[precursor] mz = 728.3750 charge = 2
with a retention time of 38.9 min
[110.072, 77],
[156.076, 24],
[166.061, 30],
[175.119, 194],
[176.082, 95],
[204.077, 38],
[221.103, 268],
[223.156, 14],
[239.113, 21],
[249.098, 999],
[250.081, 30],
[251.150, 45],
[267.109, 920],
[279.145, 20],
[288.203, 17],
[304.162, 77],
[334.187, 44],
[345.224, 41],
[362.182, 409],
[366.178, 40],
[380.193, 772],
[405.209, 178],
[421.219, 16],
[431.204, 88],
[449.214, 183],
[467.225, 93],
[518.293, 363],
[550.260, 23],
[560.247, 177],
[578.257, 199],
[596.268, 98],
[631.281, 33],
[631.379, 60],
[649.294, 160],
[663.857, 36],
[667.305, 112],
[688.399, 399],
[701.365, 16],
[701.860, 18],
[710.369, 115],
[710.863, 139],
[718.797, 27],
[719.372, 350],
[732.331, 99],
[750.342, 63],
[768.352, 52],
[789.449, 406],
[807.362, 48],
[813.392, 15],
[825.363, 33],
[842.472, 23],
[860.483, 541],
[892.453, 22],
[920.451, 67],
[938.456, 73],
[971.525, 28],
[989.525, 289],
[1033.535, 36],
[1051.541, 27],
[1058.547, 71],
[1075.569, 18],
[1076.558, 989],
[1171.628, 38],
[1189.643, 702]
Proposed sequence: EHLSQ[Deamidated]ATGILTER 99%
Theoretical neutral mass: 1454.7365 Da | Bond coverage: 12 of 12 | Protein match: Lysozyme g-like protein 2 (LYG2, Q86SG7) | Species: Homo sapiens | Neutral mass: 1454.735 Da | Residues the ladder does not order: none
Annotated peaks:
[110.072, 77] (H immonium),
[156.076, 24] (?),
[166.061, 30] (?),
[175.119, 194] (y1),
[176.082, 95] (?),
[204.077, 38] (?),
[221.103, 268] (?),
[223.156, 14] (HL-CO internal),
[239.113, 21] (a2),
[249.098, 999] (b2-H2O),
[250.081, 30] (?),
[251.150, 45] (HL internal),
[267.109, 920] (b2),
[279.145, 20] (?),
[288.203, 17] (?),
[304.162, 77] (y2),
[334.187, 44] (?),
[345.224, 41] (?),
[362.182, 409] (b3-H2O),
[366.178, 40] (?),
[380.193, 772] (b3),
[405.209, 178] (y3),
[421.219, 16] (?),
[431.204, 88] (?),
[449.214, 183] (b4-H2O),
[467.225, 93] (b4),
[518.293, 363] (y4),
[550.260, 23] (?),
[560.247, 177] (?),
[578.257, 199] (b5-H2O),
[596.268, 98] (b5),
[631.281, 33] (?),
[631.379, 60] (y5),
[649.294, 160] (b6-H2O),
[663.857, 36] (y12 2+),
[667.305, 112] (b6),
[688.399, 399] (y6),
[701.365, 16] (?),
[701.860, 18] (?),
[710.369, 115] (?),
[710.863, 139] (?),
[718.797, 27] (?),
[719.372, 350] (precursor-H2O 2+),
[732.331, 99] (?),
[750.342, 63] (b7-H2O),
[768.352, 52] (b7),
[789.449, 406] (y7),
[807.362, 48] (b8-H2O),
[813.392, 15] (?),
[825.363, 33] (?),
[842.472, 23] (y8-H2O),
[860.483, 541] (y8),
[892.453, 22] (?),
[920.451, 67] (b9-H2O),
[938.456, 73] (b9),
[971.525, 28] (?),
[989.525, 289] (y9),
[1033.535, 36] (b10-H2O),
[1051.541, 27] (b10),
[1058.547, 71] (y10-H2O),
[1075.569, 18] (?),
[1076.558, 989] (y10),
[1171.628, 38] (y11-H2O),
[1189.643, 702] (y11)

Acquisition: The sample analysed here came from Homo sapiens. Peptides were produced with trypsin as the protease. The method of fragmentation was HCD.